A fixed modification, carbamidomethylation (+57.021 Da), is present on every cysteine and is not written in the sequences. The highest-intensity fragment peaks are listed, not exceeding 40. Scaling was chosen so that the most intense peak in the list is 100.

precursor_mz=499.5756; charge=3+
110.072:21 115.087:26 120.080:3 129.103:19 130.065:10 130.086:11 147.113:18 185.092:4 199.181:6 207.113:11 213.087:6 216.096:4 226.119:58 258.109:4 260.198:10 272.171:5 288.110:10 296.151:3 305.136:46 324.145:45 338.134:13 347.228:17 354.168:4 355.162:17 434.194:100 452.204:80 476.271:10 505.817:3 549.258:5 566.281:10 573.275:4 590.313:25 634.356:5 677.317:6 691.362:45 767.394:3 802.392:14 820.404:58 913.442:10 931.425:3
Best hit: HWQPQETNESLK (secure, 99%)
PTMs: none
Precursor mass error: -0.4 ppm
Intensity explained: 76%
Observed mass: 1495.705 Da
Stretches of unproven order: H1-W2
Annotated peaks: 110.072 = immonium H; 129.103 = y1-H2O; 130.086 = y1-NH3; 147.113 = y1; 216.096 = int. TN; 226.119 = int. QP; 258.109 = int. QE; 260.198 = y2; 296.151 = a2; 324.145 = b2; 347.228 = y3; 355.162 = int. PQE; 434.194 = b3-H2O; 452.204 = b3; 476.271 = y4; 549.258 = b4; 590.313 = y5; 677.317 = b5; 691.362 = y6; 802.392 = y7-H2O; 820.404 = y7

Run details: The sample was prepared from Homo sapiens. Ions fragmented via HCD.